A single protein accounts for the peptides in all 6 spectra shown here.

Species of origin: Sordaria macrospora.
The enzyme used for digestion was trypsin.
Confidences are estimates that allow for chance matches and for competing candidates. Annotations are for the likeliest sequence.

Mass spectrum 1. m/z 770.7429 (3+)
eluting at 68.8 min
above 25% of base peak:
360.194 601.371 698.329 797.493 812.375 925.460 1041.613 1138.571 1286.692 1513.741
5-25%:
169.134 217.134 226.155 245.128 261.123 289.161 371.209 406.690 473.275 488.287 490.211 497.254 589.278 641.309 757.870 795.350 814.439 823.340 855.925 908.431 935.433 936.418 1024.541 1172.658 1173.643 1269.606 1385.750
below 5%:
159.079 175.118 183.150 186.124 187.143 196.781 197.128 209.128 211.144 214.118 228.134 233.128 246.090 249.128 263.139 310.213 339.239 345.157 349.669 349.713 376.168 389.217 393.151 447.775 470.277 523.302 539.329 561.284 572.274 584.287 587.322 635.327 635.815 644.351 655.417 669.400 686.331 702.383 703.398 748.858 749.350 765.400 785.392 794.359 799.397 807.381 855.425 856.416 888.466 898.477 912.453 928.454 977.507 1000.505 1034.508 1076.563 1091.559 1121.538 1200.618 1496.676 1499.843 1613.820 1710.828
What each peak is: 169.134 = internal-PV-CO; 175.118 = y1; 183.150 = internal-LP-CO; 186.124 = internal-NV-CO; 197.128 = internal-PV; 209.128 = b2-NH3; 211.144 = internal-LP; 214.118 = internal-NV; 217.134 = internal-PF-CO; 226.155 = b2; 228.134 = internal-LN; 233.128 = internal-PY-CO; 245.128 = internal-PF; 246.090 = internal-MN; 249.128 = y5 2+; 261.123 = internal-PY; 263.139 = internal-YV; 289.161 = y3; 310.213 = internal-VLP; 345.157 = internal-MNV; 349.669 = y8 2+; 349.713 = b6 2+; 360.194 = y4; 371.209 = b3-H2O; 376.168 = internal-PFM; 389.217 = b3; 406.690 = y9 2+; 447.775 = b8 2+; 470.277 = b4-H2O; 473.275 = internal-PYVL; 488.287 = b4; 490.211 = internal-PFMN; 497.254 = y5; 561.284 = y12-NH3 2+; 584.287 = y6; 589.278 = internal-PFMNV; 601.371 = b5; 635.327 = b11-NH3 2+; 641.309 = y7; 669.400 = internal-PYVLPV; 686.331 = internal-PVPFMN; 698.329 = y8; 748.858 = y15-NH3 2+; 794.359 = y9-H2O; 795.350 = y9-NH3; 797.493 = b7; 812.375 = y9; 855.425 = y17 2+; 898.477 = b17-H2O 2+; 908.431 = y10-NH3; 925.460 = y10; 1024.541 = y11; 1034.508 = y20-NH3 2+; 1041.613 = b9; 1091.559 = y21 2+; 1121.538 = y12-NH3; 1138.571 = y12; 1172.658 = b10; 1269.606 = y13; 1286.692 = b11; 1385.750 = b12; 1513.741 = y15
Interpretation: KPYVLPVPFMNVLNGGSHAGGR
Certainty: 0.99

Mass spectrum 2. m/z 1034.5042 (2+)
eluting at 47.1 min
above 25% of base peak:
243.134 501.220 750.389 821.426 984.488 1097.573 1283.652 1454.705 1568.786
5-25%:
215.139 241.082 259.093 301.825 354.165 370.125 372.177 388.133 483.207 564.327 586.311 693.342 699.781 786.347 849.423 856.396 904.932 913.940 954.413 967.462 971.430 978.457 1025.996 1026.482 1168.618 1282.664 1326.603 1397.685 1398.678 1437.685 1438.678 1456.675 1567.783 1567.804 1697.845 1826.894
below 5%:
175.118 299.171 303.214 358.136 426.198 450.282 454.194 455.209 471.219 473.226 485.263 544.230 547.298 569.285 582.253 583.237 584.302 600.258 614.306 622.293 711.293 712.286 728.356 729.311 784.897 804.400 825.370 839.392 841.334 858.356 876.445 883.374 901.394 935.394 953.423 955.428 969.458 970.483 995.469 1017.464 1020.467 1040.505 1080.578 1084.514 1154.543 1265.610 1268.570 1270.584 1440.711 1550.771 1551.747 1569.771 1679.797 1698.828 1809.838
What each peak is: 215.139 = a2; 241.082 = internal-EE-H2O; 243.134 = b2; 259.093 = internal-EE; 299.171 = internal-NAI; 303.214 = y2; 354.165 = b3-H2O; 358.136 = internal-GDNA; 370.125 = internal-EEE-H2O; 372.177 = b3; 388.133 = internal-EEE; 450.282 = y3; 473.226 = a4; 483.207 = b4-H2O; 501.220 = b4; 547.298 = y4-NH3; 564.327 = y4; 586.311 = a5; 614.306 = b5; 750.389 = y6; 786.347 = b7; 804.400 = y7-NH3; 821.426 = y7; 883.374 = b8-NH3; 904.932 = y16-NH3 2+; 953.423 = b9-H2O; 954.413 = b9-NH3; 967.462 = y8-NH3; 971.430 = b9; 984.488 = y8; 1025.996 = p-NH3 2+; 1084.514 = b10; 1097.573 = y9; 1168.618 = y10; 1282.664 = y11; 1397.685 = y12; 1437.685 = y13-NH3; 1438.678 = y13-NH3 isotope; 1454.705 = y13; 1550.771 = y14-NH3; 1567.783 = y14; 1679.797 = y15-NH3
Interpretation: IEEELGDNAIYAGENFRK
Certainty: 0.99

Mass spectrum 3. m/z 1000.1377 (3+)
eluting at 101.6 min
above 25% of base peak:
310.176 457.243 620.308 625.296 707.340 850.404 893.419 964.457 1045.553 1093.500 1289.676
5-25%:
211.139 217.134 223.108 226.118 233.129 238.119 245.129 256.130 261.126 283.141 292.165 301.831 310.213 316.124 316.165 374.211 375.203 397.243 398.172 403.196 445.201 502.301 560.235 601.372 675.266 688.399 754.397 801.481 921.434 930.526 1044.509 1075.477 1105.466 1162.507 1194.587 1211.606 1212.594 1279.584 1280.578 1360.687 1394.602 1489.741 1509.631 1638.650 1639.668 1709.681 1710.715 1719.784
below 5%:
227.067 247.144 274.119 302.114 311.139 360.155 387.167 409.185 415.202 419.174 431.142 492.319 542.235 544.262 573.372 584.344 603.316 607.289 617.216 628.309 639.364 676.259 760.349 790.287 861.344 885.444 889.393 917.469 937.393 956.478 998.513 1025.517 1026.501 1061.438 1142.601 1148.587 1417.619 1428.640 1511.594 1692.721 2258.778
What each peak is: 217.134 = internal-PF-CO; 245.129 = internal-PF; 274.119 = internal-WS; 283.141 = internal-YF-CO; 292.165 = b2; 302.114 = internal-DW; 310.176 = y2; 310.213 = internal-PIV; 311.139 = internal-YF; 316.165 = internal-PFA; 360.155 = internal-DPF; 387.167 = internal-WEA; 397.243 = internal-PIVS; 398.172 = internal-SYF; 431.142 = internal-AEDD; 457.243 = y3; 502.301 = b4; 560.235 = internal-PFAED; 573.372 = a5; 584.344 = b5-NH3; 601.372 = b5; 620.308 = y4; 688.399 = b6; 707.340 = y5; 801.481 = b7; 893.419 = y6; 930.526 = b8; 964.457 = y7; 1045.553 = b9; 1075.477 = y8-H2O; 1093.500 = y8; 1142.601 = b10; 1279.584 = y9; 1280.578 = y9 isotope; 1289.676 = b11; 1394.602 = y10; 1417.619 = b23-H2O 2+; 1489.741 = b13; 1509.631 = y11; 1638.650 = y12; 1639.668 = y12 isotope; 1709.681 = y13; 1719.784 = b15
Interpretation: KYPIVSIEDPFAEDDWEAWSYFYK
Certainty: 0.99
Likely co-fragmented peptide: LM[+15.9949]ITAGPGQASPAPYGQTNGFAPQPTGFGF (3+), giving 223.108 = y2; 261.126 = b2; 374.211 = b3; 603.316 = b6; 625.296 = y6; 850.404 = y8; 885.444 = b9; 956.478 = b10; 1211.606 = b13

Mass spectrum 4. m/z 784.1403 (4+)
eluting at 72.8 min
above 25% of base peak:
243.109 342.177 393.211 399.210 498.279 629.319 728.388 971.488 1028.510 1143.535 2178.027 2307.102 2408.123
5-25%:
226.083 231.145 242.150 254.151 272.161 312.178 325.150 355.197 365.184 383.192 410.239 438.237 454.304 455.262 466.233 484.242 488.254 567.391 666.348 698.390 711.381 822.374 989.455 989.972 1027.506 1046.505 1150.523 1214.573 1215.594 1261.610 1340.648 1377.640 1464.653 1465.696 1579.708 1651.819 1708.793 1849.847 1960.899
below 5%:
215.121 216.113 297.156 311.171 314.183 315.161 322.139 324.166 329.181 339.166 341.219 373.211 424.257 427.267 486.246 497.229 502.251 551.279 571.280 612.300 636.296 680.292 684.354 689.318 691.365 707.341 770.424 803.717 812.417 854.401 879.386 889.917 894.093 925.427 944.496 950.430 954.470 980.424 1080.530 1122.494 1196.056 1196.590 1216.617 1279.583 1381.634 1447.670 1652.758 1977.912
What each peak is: 242.150 = internal-QI; 243.109 = internal-NQ; 254.151 = internal-IGT-H2O; 272.161 = internal-IGT; 311.171 = internal-SIQ-H2O; 312.178 = y2; 314.183 = a3; 315.161 = y5 2+; 322.139 = internal-SYA; 324.166 = b3-H2O; 325.150 = b3-NH3; 329.181 = internal-SIQ; 342.177 = b3; 393.211 = y7 2+; 399.210 = y3; 427.267 = a4; 438.237 = b4-NH3; 455.262 = b4; 486.246 = y8 2+; 498.279 = y4; 612.300 = y5-NH3; 629.319 = y5; 689.318 = y12 2+; 728.388 = y6; 854.401 = y15 2+; 889.917 = y16 2+; 925.427 = y17 2+; 954.470 = y8-NH3; 971.488 = y8; 989.455 = y18 2+; 1028.510 = y9; 1080.530 = y20-H2O 2+; 1143.535 = y10; 1196.056 = y22-NH3 2+; 1214.573 = y11; 1377.640 = y12; 1464.653 = y13; 1579.708 = y14; 1849.847 = y17; 1960.899 = y18-NH3; 1977.912 = y18; 2178.027 = y20; 2307.102 = y21; 2408.123 = y22
Interpretation: VNQIGTLTESIQAAKDSYADGWGVMVSHR
Certainty: 0.99

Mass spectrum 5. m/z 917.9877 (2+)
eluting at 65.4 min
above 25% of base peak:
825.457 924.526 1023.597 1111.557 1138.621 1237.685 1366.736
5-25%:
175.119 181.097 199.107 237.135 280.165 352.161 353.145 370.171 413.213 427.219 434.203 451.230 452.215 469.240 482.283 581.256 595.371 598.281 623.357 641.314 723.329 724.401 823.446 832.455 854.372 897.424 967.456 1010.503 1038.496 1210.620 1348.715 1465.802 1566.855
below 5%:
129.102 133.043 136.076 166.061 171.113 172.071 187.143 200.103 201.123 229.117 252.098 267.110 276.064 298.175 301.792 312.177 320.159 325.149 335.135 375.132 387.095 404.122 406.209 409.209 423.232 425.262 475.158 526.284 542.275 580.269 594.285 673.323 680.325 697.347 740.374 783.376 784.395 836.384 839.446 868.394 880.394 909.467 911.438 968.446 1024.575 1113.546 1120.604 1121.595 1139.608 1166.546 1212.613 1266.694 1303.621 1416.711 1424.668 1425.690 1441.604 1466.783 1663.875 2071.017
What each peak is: 171.113 = internal-LG; 172.071 = b2; 175.119 = y1; 181.097 = internal-PT-H2O; 199.107 = internal-PT; 201.123 = internal-TV; 229.117 = internal-VE; 252.098 = b3-NH3; 280.165 = internal-PTV-H2O; 298.175 = internal-PTV; 312.177 = y2; 352.161 = b4-H2O; 353.145 = b4-NH3; 370.171 = b4; 425.262 = y3; 427.219 = internal-PTVE; 451.230 = b5-H2O; 452.215 = b5-NH3; 469.240 = b5; 482.283 = y4; 526.284 = internal-PTVEV; 580.269 = b6-H2O; 581.256 = b6-NH3; 595.371 = y5; 598.281 = b6; 641.314 = internal-PTVEVD; 680.325 = b7-NH3; 697.347 = b7; 724.401 = y6; 823.446 = y15-H2O 2+; 825.457 = y7; 832.455 = y15 2+; 909.467 = p-NH3 2+; 911.438 = b9; 924.526 = y8; 1010.503 = b10; 1023.597 = y9; 1111.557 = b11; 1120.604 = y10-H2O; 1121.595 = y10-NH3; 1138.621 = y10; 1237.685 = y11; 1348.715 = y12-H2O; 1366.736 = y12; 1465.802 = y13; 1566.855 = y14
Interpretation: GNPTVEVDVVTELGLHR
Certainty: 0.99

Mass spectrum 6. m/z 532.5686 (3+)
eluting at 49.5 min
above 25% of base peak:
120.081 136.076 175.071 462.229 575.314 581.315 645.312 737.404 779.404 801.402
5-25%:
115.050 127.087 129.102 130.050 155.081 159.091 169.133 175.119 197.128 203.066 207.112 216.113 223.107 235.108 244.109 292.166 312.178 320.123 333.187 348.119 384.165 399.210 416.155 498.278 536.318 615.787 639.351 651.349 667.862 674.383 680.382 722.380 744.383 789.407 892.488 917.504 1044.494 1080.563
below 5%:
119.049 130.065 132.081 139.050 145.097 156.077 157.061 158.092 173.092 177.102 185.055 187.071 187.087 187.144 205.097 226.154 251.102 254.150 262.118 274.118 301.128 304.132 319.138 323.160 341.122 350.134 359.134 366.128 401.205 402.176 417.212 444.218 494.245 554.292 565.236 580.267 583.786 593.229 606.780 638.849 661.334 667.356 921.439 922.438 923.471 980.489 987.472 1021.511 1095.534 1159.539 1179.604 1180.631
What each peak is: 136.076 = imm Y; 158.092 = y1-NH3; 159.091 = imm W; 175.071 = a2; 175.119 = y1; 185.055 = b2-H2O; 203.066 = b2; 301.128 = internal-GWG; 304.132 = internal-GVM[+15.9949]; 312.178 = y2; 323.160 = y5 2+; 348.119 = b3-H2O; 350.134 = internal-YAD; 359.134 = internal-DGW; 366.128 = b3; 399.210 = y3; 401.205 = y7 2+; 416.155 = internal-DGWG; 494.245 = y8 2+; 498.278 = y4; 580.267 = y10 2+; 581.315 = y5-CH4SO; 583.786 = y11-CH4SO 2+; 606.780 = y11-H2O 2+; 615.787 = y11 2+; 645.312 = y5; 680.382 = y6-CH4SO; 737.404 = y7-CH4SO; 744.383 = y6; 801.402 = y7; 987.472 = y8; 1044.494 = y9; 1095.534 = y10-CH4SO; 1159.539 = y10
Interpretation: DSYADGWGVM[+15.9949]VSHR
Certainty: 0.99
Likely co-fragmented peptide: GGFGPVYKDVLESAR (3+), giving 115.050 = b2; 262.118 = b3; 319.138 = b4; 333.187 = y3; 462.229 = y4; 575.314 = y5; 674.383 = y6; 789.407 = y7; 917.504 = y8; 921.439 = b9; 1080.563 = y9

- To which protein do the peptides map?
  Enolase (SMACR_00379, A0A8S8ZQ61).

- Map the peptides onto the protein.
  GNPTVEVDVVTELGLHR (16-32), KPYVLPVPFMNVLNGGSHAGGR (142-163), KYPIVSIEDPFAEDDWEAWSYFYK (290-313), VNQIGTLTESIQAAKDSYADGWGVMVSHR (348-376), DSYADGWGVMVSHR (363-376), IEEELGDNAIYAGENFRK (417-434).

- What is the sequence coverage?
  110 out of 438 residues (25%).